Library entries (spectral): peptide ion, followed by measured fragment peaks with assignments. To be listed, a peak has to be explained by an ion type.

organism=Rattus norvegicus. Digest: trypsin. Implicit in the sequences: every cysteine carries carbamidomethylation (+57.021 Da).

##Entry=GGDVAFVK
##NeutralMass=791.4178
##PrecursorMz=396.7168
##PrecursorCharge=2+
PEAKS
'120.081' '1.00' (imm. F)
'147.113' '0.85' (y1)
'246.181' '0.61' (y2)
'464.287' '0.58' (y4)
'230.077' '0.52' (b3)
'129.102' '0.50' (y1-H2O)
'130.087' '0.47' (y1-NH3)
'202.082' '0.36' (a3)
'563.355' '0.33' (y5)
'318.181' '0.32' (internal VAF)
'393.249' '0.29' (y3)
'286.139' '0.22' (internal DVA)
'678.382' '0.11' (y6)
'433.209' '0.11' (internal DVAF)
'228.171' '0.09' (y2-H2O)
'329.146' '0.08' (b4)
'417.247' '0.07' (internal VAFV)
Chance of being right: 0.99

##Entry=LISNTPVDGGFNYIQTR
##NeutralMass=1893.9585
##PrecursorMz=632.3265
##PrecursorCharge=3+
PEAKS
'120.081' '1.00' (imm. F)
'136.076' '0.44' (imm. Y)
'199.181' '0.38' (a2)
'517.310' '0.36' (y4)
'404.225' '0.30' (y3)
'680.372' '0.25' (y5)
'794.415' '0.24' (y6)
'169.134' '0.22' (internal PV-CO)
'175.119' '0.22' (y1)
'227.175' '0.15' (b2)
'276.167' '0.15' (y2)
'303.130' '0.14' (internal SNT)
'1170.555' '0.12' (y10)
'202.082' '0.12' (internal SN)
'312.156' '0.12' (internal PVD)
'197.129' '0.10' (internal PV)
'1055.524' '0.10' (y9)
'158.092' '0.10' (y1-NH3)
'387.199' '0.09' (y3-NH3)
'250.119' '0.09' (internal NY-CO)
'285.120' '0.08' (internal SNT-H2O)
'262.119' '0.07' (internal FN)
'777.390' '0.06' (y6-NH3)
'230.077' '0.06' (internal DGG)
'259.140' '0.06' (y2-NH3)
'216.098' '0.05' (internal NT)
'101.071' '0.05' (imm. Q)
'529.297' '0.05' (b5)
'708.393' '0.05' (b7-NH3)
'278.113' '0.05' (internal NY)
'511.287' '0.05' (b5-H2O)
'1038.495' '0.04' (y9-NH3)
'242.150' '0.04' (internal IQ)
Chance of being right: 0.99